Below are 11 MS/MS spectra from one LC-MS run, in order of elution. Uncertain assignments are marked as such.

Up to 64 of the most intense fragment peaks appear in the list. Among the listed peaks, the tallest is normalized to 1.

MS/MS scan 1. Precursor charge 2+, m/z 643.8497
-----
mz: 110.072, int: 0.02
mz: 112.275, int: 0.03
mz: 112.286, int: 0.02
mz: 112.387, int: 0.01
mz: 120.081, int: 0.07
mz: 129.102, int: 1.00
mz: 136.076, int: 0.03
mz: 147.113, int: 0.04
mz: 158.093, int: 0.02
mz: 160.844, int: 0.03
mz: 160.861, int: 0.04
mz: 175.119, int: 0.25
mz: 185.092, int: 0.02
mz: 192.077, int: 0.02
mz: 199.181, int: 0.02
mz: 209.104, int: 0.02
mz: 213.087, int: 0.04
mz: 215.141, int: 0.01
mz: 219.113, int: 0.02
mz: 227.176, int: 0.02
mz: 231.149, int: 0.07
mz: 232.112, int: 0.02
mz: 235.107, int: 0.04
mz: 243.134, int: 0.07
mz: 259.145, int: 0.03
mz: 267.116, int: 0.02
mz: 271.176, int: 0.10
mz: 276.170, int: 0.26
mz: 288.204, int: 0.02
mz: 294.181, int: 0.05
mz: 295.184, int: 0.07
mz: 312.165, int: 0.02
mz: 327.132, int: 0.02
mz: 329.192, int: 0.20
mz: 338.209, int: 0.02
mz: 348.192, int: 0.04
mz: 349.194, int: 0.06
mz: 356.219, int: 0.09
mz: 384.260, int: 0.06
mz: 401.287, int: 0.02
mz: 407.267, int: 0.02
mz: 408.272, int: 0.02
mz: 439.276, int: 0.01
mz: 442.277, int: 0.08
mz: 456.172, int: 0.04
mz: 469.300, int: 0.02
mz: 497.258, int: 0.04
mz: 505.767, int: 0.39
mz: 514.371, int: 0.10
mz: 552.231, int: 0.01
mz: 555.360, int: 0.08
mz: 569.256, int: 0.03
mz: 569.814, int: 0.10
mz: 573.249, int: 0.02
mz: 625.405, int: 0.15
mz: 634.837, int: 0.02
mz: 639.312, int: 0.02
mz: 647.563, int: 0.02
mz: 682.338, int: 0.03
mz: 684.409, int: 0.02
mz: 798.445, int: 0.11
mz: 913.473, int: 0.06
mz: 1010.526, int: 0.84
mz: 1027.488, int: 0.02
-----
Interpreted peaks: y9 1010.526, y9++ 505.767, b2 276.170, y1 175.119, y3 329.192, y7 798.445, y10++ 569.814, internal-ELL 356.219, y4 442.277, y5 555.360, imm. F 120.081, internal-EL 243.134, y8 913.473, internal-PD 213.087, internal-PDNE 456.172, y9-NH3++ 497.258, b2-NH3 259.145, internal-PDNEL 569.256, internal-PDNELL 682.338, internal-LL 227.176, p-NH3++ 634.837, internal-PDN 327.132, y6 684.409, y1-NH3 158.093, internal-ELL-H2O 338.209, internal-LL-CO 199.181, internal-PD-CO 185.092, y3-NH3 312.165, internal-EL-CO 215.141
Candidates:
1. FKPDNELLPGR selected as M+1: 99%
Share of listed intensity explained: 57%

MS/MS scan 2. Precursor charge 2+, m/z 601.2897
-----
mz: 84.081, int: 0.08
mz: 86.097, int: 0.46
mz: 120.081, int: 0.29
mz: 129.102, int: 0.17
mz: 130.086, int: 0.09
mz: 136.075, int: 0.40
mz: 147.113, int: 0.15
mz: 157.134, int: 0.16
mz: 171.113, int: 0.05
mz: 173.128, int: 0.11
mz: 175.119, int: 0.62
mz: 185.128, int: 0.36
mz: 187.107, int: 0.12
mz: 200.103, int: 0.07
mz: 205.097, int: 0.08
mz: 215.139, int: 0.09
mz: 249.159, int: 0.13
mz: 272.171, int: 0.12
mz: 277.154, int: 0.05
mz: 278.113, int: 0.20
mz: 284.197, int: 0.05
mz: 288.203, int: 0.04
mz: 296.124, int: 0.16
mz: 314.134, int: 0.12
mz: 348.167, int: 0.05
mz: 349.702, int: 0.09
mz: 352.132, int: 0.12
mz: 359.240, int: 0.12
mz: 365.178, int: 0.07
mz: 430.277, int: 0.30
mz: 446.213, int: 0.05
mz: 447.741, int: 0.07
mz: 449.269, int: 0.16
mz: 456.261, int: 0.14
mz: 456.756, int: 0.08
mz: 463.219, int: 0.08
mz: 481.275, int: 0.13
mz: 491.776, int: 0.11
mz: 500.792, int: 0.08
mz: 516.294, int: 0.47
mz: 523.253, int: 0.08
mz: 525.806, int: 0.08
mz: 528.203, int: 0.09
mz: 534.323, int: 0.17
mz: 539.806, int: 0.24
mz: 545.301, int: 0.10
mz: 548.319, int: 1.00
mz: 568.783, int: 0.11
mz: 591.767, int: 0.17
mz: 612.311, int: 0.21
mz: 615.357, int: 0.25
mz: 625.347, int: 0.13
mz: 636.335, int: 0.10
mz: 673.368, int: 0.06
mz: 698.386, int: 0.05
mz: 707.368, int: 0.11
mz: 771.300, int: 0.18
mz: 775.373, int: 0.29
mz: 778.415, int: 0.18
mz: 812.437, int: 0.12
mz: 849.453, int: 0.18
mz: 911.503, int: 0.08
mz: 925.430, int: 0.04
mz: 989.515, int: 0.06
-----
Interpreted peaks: imm. L/I 86.097, imm. F 120.081, y9 849.453, y8 778.415, y1-H2O 129.102, y1 147.113, b3 352.132, y7 707.368, y6 636.335, y1-NH3 130.086, y5 523.253, imm. K-NH3 84.081, b2 205.097
Candidates:
1. FGM[+15.9949]AAALSGTMK selected as M+1: 90%
Share of listed intensity explained: 20%

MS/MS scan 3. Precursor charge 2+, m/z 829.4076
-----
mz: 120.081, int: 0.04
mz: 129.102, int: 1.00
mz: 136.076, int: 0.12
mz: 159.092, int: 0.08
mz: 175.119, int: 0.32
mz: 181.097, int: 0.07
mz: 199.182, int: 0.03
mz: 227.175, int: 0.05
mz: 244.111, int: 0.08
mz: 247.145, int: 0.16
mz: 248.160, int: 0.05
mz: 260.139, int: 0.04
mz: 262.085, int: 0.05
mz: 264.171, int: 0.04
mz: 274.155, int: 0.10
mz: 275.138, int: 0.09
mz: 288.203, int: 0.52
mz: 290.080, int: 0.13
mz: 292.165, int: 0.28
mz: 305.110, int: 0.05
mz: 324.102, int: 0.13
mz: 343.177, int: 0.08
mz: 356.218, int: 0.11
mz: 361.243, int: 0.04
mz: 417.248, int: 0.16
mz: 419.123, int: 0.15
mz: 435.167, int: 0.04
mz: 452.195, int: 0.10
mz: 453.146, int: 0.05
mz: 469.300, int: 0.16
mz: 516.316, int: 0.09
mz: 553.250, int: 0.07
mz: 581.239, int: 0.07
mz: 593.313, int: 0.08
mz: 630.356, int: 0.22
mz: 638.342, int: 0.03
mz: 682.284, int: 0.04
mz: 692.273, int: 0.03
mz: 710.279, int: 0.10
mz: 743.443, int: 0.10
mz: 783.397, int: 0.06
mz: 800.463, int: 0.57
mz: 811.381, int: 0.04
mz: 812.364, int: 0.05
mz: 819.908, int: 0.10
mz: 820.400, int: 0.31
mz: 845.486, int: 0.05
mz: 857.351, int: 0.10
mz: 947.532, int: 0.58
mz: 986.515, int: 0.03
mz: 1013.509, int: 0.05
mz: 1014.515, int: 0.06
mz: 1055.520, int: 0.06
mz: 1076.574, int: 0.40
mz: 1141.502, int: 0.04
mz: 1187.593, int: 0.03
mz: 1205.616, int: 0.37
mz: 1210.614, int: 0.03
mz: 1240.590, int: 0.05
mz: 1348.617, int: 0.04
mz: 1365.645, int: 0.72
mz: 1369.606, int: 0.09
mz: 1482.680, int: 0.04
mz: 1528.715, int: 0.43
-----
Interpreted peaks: y11 1365.645, y8 947.532, y7 800.463, y2 288.203, y12 1528.715, y9 1076.574, y10 1205.616, y1 175.119, p-NH3++ 820.400, b2 292.165, y5 630.356, y3 417.248, internal-C[+57.0215]EE 419.123, internal-C[+57.0215]E 290.080, internal-YC[+57.0215] 324.102, imm. Y 136.076, b5 710.279, p-H2O++ 819.908, y6 743.443, b3 452.195, b2-H2O 274.155, b6 857.351, b2-NH3 275.138, y4 516.316, b11 1369.606, b4 581.239, internal-C[+57.0215]E-CO 262.085, internal-YC[+57.0215]E 453.146, b9 1141.502, y11-NH3 1348.617, a5 682.284, imm. F 120.081, a2 264.171, b12 1482.680, b3-NH3 435.167, b5-H2O 692.273, y10-H2O 1187.593
Candidates:
1. KYC[+57.0215]EEFGLNVEIR selected as M+1: 99%
Share of listed intensity explained: 72%

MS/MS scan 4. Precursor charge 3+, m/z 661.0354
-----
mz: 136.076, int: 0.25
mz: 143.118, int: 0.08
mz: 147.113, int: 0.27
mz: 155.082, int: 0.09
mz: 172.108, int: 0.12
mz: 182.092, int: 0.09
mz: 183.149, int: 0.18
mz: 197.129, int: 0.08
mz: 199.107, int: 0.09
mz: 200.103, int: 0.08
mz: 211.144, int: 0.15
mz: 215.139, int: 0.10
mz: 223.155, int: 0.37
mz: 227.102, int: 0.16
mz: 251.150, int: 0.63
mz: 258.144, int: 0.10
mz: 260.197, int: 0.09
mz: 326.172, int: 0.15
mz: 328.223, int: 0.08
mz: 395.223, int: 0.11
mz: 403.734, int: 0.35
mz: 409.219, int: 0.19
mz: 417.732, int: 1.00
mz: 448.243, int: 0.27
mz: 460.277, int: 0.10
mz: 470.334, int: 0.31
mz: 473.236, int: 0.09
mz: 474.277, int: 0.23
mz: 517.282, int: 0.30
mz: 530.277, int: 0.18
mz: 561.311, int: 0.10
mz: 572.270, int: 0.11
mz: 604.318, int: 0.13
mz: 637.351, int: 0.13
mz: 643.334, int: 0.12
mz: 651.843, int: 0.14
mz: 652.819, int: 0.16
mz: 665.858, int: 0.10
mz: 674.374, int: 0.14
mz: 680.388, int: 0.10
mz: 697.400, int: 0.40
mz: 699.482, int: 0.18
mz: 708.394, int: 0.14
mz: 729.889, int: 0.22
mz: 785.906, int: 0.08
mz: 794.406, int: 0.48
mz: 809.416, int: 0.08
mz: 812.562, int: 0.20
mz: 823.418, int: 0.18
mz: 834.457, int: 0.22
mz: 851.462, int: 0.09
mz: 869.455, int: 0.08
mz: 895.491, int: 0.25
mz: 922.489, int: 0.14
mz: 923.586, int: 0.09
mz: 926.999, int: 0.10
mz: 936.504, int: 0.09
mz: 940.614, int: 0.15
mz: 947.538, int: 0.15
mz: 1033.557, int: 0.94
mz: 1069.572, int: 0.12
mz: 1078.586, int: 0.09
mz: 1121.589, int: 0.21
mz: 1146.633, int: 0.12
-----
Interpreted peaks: b7++ 417.732, y9 1033.557, b6 697.400, y9++ 517.282, y1 147.113, y4 448.243, b8++ 474.277, b7 834.457, b7-NH3++ 409.219, y7 823.418, b8 947.538, internal-PLD 326.172, y6 708.394, y10 1146.633, y2-H2O 258.144, y8 936.504
Candidates:
1. KNNVQIHLPLDFITAEK selected as M+1: 99%
Share of listed intensity explained: 39%

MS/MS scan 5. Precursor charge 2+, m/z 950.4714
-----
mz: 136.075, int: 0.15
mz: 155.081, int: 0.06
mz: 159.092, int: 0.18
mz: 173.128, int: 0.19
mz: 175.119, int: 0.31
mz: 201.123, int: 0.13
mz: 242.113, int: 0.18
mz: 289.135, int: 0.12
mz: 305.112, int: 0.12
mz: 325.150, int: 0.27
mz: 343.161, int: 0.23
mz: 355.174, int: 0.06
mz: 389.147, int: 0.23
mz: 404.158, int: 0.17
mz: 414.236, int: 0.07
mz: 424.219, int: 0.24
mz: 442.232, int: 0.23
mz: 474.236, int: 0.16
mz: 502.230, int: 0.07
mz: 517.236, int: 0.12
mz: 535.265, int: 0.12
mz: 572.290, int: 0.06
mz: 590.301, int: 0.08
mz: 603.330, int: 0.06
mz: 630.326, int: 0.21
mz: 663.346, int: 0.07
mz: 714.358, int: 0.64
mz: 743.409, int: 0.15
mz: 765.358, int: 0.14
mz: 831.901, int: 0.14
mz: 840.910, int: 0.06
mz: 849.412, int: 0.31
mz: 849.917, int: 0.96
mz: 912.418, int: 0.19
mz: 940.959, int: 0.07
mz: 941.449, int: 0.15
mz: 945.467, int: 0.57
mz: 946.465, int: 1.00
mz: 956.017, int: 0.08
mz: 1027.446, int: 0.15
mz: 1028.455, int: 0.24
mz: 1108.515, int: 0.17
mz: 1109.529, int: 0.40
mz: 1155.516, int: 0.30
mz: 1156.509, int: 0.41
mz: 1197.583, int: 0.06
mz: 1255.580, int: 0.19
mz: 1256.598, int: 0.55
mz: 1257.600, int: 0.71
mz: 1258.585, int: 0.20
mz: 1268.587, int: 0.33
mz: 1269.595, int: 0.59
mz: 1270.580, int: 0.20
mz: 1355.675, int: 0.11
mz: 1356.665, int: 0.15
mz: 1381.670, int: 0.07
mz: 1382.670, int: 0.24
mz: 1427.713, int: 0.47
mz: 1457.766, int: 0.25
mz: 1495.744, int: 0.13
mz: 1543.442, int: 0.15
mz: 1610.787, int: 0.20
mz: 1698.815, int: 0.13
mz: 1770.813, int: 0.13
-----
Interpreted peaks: y10 iso1 1269.595, y10 1268.587, y1 175.119, y9 1155.516, y8 iso1 1028.455, y11 iso1 1382.670, b5 630.326, y7 912.418, b3 404.158, y8 1027.446, b6 743.409, y6 765.358, y4 535.265, b4 517.236, b2 289.135, y11 1381.670
Candidates:
1. KC[+57.0215]DLLLQDFTEC[+57.0215]SLR selected as M+2: 90%
Share of listed intensity explained: 23%

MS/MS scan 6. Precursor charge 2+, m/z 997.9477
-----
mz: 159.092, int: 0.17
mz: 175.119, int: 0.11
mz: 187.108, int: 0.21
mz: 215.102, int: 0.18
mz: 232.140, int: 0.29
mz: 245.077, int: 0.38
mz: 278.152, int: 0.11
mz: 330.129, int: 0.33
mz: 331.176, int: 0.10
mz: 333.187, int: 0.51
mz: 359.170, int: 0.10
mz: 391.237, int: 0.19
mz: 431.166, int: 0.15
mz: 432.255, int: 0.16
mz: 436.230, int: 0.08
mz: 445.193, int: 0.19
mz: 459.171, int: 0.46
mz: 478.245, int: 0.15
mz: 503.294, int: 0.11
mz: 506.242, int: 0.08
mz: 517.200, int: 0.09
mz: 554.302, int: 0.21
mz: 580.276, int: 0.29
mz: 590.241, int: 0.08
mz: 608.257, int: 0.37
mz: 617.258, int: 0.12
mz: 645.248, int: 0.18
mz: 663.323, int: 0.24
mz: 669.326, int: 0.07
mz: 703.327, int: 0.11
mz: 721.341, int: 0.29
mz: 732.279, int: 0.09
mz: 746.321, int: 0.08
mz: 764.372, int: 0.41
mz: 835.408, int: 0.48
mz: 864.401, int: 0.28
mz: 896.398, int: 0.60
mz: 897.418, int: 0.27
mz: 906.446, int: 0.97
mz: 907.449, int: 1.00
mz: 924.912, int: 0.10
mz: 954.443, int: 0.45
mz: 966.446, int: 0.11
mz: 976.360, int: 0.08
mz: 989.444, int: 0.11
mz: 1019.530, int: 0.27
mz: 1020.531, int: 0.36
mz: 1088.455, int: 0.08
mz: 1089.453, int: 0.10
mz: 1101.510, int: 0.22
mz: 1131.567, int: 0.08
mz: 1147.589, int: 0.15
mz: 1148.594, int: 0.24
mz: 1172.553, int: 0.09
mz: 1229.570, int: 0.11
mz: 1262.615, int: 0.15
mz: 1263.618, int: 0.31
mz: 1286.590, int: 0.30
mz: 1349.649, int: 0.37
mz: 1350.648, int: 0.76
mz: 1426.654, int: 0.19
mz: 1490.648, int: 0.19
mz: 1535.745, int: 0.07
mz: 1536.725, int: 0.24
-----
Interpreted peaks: y9 iso1 907.449, y9 906.446, y13 iso1 1350.648, y3 333.187, y8 835.408, b4 459.171, y7 764.372, y13 1349.649, y10 iso1 1020.531, b3 330.129, y12 iso1 1263.618, y2 232.140, y10 1019.530, y6 663.323, y11 iso1 1148.594, a2 187.108, b5 645.248, b2 215.102, imm. W 159.092, y4 432.255, y11 1147.589, y12 1262.615, a5 617.258, y5 503.294, y1 175.119, b9 iso1 1089.453, b6 732.279, internal-WSDQ 517.200, b9 1088.455
Candidates:
1. DVDEWSDQIAATC[+57.0215]AVTGR selected as M+1: 99%
Share of listed intensity explained: 58%

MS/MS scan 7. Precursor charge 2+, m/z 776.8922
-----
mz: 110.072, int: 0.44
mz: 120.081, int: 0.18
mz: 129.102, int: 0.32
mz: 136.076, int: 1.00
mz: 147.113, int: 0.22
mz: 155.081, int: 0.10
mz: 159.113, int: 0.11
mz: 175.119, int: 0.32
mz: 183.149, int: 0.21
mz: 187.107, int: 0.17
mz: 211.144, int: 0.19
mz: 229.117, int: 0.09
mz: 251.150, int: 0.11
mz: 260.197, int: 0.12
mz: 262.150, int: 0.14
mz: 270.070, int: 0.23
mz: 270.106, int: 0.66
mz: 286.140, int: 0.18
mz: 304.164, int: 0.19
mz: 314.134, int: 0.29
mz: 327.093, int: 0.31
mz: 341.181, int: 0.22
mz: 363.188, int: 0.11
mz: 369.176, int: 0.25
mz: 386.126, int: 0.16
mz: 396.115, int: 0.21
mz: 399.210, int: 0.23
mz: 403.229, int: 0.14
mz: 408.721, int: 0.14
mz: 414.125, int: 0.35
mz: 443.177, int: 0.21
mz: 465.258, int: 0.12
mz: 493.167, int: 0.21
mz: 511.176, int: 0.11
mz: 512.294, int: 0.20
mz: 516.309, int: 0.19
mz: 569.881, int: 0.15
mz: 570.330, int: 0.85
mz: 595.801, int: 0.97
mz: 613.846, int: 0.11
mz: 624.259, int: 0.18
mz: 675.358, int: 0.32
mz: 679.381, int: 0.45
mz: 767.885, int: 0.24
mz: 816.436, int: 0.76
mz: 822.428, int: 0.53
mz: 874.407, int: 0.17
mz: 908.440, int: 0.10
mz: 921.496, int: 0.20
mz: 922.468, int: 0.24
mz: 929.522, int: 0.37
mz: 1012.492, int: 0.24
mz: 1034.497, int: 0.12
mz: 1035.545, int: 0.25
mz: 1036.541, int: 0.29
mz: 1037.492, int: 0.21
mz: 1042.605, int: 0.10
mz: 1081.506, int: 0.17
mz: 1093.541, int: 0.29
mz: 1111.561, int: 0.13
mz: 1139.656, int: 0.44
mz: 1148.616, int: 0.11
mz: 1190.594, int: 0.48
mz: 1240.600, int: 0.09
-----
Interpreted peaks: imm. Y 136.076, y9++ 570.330, y6 816.436, y5 679.381, imm. H 110.072, y9 1139.656, y7 929.522, b5 414.125, y1 175.119, b4 327.093, p-H2O++ 767.885, b3 270.070, b6-H2O 493.167, internal-PL-CO 183.149, b5-H2O 396.115, y4 516.309, internal-PL 211.144, y2 304.164, b7 624.259, b9 874.407, y3 403.229, y7++ 465.258, internal-LH 251.150, b6 511.176, y10++ 613.846, y8 1042.605, internal-VE 229.117
Candidates:
1. DN[-17.0265]GGSPLLHYIVER: 70%

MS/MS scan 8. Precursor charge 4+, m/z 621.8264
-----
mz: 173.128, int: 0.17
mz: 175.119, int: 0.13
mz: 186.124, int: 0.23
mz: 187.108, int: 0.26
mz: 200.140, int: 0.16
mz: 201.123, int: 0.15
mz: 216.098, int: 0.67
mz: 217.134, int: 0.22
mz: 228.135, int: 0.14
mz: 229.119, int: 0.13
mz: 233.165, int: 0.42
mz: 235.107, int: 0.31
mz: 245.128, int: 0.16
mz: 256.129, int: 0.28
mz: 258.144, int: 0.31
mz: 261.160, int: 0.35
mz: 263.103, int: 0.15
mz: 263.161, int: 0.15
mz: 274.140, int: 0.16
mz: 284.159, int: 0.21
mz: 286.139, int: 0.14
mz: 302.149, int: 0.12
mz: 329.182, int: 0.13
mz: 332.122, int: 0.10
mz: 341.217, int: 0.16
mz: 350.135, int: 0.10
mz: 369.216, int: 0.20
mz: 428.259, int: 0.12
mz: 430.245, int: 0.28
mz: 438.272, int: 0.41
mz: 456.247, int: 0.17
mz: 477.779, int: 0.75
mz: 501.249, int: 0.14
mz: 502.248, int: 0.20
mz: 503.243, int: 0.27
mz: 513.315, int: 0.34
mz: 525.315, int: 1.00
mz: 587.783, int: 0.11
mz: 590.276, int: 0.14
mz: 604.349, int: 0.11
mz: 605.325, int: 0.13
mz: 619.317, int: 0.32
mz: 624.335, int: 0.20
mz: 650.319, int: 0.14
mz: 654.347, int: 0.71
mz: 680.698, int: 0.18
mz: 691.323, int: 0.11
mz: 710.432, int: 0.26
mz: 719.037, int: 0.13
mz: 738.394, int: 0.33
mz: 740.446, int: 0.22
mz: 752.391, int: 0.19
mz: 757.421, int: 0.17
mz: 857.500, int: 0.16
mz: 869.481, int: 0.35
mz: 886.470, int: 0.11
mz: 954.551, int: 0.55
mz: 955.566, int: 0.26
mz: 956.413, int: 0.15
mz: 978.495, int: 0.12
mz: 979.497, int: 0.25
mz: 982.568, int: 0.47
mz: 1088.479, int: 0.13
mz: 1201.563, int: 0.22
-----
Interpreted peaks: y5 525.315, y9++ 477.779, b2 216.098, y9 954.551, internal-PFGK 430.245, internal-FHAF 503.243, y7 710.432, y19+++ 680.698, y8 857.500, y5++ 263.161, internal-LDG 286.139, y1 175.119, y20+++ 719.037, b3 329.182, internal-PFG 302.149, y4 428.259
Candidates:
1. TNLDGENFHAFLGIPFGKPPVGR selected as M+1: 90%
Share of listed intensity explained: 32%

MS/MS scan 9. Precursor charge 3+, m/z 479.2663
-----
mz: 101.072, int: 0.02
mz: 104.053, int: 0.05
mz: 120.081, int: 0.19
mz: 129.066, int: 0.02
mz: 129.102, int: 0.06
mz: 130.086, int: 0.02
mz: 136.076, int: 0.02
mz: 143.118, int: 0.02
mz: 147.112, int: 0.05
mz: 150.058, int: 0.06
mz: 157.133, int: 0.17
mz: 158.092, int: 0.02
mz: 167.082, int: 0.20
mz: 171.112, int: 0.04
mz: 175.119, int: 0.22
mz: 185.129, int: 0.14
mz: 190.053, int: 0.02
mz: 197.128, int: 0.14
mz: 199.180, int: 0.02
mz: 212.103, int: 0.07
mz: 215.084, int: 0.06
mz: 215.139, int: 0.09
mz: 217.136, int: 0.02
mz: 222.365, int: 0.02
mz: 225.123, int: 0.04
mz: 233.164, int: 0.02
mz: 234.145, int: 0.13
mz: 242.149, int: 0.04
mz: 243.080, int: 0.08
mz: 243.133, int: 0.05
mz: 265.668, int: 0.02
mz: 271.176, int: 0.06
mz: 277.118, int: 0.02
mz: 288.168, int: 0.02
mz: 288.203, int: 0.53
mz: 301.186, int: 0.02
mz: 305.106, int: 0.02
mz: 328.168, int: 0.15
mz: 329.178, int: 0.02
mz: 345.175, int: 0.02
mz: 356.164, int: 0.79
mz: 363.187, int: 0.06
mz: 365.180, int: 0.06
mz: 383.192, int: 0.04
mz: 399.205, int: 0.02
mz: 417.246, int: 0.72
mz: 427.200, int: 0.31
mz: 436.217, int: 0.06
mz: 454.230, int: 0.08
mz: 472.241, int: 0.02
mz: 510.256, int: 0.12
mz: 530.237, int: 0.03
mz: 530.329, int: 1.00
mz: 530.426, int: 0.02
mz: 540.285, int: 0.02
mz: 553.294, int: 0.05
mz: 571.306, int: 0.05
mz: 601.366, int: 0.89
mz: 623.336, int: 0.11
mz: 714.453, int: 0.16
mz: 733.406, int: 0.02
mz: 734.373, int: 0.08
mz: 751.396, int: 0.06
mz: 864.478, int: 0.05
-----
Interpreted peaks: imm. F 120.081, y2 234.145, y4 510.256, y5 623.336, a2 215.139, y6-NH3 734.373, b5-H2O 454.230, y1-H2O 129.102, y3 363.187, y6 751.396, b2 243.133, y7 864.478, y1 147.112, b6 571.306, b6-H2O 553.294, b4-H2O 383.192, b2-H2O 225.123, y3-H2O 345.175, imm. Q 101.072, b5 472.241, y1-NH3 130.086
Candidates:
1. EIGTAVLQLFESK selected as M+1: 99%
Share of listed intensity explained: 18%

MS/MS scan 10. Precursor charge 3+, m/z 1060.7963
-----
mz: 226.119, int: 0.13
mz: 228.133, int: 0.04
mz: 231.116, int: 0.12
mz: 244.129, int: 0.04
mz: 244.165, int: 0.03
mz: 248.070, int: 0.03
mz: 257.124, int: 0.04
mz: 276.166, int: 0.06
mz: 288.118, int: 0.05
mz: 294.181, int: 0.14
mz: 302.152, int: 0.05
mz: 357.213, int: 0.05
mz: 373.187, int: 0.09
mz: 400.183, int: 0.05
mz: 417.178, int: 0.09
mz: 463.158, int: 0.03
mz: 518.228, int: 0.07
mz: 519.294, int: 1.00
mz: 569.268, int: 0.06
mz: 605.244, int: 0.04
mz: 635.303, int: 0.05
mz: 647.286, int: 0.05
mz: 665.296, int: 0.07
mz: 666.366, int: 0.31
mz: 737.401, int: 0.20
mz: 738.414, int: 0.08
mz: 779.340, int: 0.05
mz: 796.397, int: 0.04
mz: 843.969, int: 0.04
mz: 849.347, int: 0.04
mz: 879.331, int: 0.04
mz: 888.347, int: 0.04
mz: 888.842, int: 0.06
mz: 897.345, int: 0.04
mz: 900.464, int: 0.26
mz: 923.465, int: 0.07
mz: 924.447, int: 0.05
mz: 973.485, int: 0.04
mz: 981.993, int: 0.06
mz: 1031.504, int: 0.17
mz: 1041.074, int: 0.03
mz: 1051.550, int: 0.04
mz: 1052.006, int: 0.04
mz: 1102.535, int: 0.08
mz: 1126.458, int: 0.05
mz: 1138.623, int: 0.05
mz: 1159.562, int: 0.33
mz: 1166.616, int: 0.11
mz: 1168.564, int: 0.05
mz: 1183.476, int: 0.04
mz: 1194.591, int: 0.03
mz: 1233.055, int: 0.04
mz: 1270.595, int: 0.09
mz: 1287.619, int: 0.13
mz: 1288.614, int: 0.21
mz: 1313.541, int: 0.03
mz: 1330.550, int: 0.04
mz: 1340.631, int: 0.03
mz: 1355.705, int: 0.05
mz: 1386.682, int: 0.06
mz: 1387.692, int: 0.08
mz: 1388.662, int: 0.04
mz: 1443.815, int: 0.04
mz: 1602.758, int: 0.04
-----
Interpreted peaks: y4 519.294, y10 1159.562, y5 666.366, y7 900.464, y11 iso1 1288.614, y6 737.401, y8 1031.504, y2 294.181, y11 1287.619, internal-PQ 226.119, b2 231.116, b4 417.178, y11-NH3 1270.595, internal-FPQ 373.187, y9 1102.535, y12 iso1 1387.692, b6 665.296, b5 518.228, y12 1386.682, b7 779.340, internal-ADT 288.118, b6-H2O 647.286, b10 1126.458, b3 302.152, internal-QGA 257.124, internal-VQ 228.133, b11 1183.476, b12 1330.550, b8-NH3 849.347, y14 1602.758, internal-SC[+57.0215] 248.070
Candidates:
1. MVADTFNSMEGFSC[+57.0215]N[+0.9840]TVQGAMYAFPQFK selected as M+1: 80%
2. MVADTFNSMEGFSC[+57.0215]NTVQGAMYAFPQFK selected as M+2: 10%
A deamidated peptide is hard to tell from a heavier isotope of the unmodified one.

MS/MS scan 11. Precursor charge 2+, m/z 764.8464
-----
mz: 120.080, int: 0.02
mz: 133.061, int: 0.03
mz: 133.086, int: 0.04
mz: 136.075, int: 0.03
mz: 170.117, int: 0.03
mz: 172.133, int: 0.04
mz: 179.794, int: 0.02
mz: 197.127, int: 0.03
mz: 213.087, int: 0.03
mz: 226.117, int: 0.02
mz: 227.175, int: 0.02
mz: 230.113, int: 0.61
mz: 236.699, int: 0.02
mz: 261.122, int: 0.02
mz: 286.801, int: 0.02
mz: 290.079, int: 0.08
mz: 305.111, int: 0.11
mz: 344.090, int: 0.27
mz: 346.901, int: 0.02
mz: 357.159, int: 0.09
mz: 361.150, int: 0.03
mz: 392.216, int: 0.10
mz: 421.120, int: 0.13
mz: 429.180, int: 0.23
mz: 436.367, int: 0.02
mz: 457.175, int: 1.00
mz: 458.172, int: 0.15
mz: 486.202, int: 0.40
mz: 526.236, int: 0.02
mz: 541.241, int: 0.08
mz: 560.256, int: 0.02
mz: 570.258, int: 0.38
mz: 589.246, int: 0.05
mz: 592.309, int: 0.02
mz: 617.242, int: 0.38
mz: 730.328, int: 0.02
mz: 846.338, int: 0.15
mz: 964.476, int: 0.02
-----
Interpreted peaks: b4 457.175, y2 230.113, internal-PVC[+57.0215]E 486.202, b5 570.258, internal-PVC[+57.0215]EM 617.242, b3 344.090, a4 429.180, internal-C[+57.0215]EM 421.120, internal-PVC[+57.0215] 357.159, internal-C[+57.0215]E 290.079, internal-PV 197.127, y2-NH3 213.087, y3 361.150, y1 133.061, internal-LL 227.175
Candidates:
1. C[+39.9949]AELLIPVC[+57.0215]EMPN: 70%

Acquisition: The sample was taken from Psylliodes chrysocephalus. Recorded for this sample: material: whole body, adult females (pool of 4). Protein cleavage by trypsin. Run on Q Exactive, fragmented with HCD.